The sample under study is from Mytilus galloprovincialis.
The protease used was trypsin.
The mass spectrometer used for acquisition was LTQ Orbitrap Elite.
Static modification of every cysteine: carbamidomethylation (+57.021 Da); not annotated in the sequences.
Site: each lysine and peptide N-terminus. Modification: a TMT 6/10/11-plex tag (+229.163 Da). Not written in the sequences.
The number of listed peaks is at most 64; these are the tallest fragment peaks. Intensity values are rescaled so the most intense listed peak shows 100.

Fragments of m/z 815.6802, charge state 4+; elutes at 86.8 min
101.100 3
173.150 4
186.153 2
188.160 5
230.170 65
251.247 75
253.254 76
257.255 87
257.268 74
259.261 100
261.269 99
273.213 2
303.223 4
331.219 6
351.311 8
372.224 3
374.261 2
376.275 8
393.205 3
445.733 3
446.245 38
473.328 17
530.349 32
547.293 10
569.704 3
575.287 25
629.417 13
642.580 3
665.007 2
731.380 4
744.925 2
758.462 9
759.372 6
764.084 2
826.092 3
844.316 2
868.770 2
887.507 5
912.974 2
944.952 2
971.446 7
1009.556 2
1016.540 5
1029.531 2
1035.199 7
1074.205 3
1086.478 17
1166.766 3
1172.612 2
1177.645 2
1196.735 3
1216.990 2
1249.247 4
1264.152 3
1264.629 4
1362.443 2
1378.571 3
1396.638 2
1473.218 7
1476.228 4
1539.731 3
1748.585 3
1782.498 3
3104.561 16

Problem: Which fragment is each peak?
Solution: 376.275 -> y1, 473.328 -> y2, 530.349 -> y3, 629.417 -> y4, 758.462 -> y5, 887.507 -> y6, 1016.540 -> y7, 331.219 -> b1, 446.245 -> b2, 575.287 -> b3, 759.372 -> b5, 971.446 -> b7, 1086.478 -> b8, 303.223 -> a1, 547.293 -> a3, 731.380 -> a5, 230.170 -> intact tag

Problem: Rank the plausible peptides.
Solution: TDEPSPDDKEAENKEEEVGPK
Probability: 99%

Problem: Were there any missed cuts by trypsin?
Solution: The chain stayed uncut after K9 and K14, which makes 2.

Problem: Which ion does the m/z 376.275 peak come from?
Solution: Ion: y1. m/z: 376.275. Corresponds to the last residue (K), charge 1+.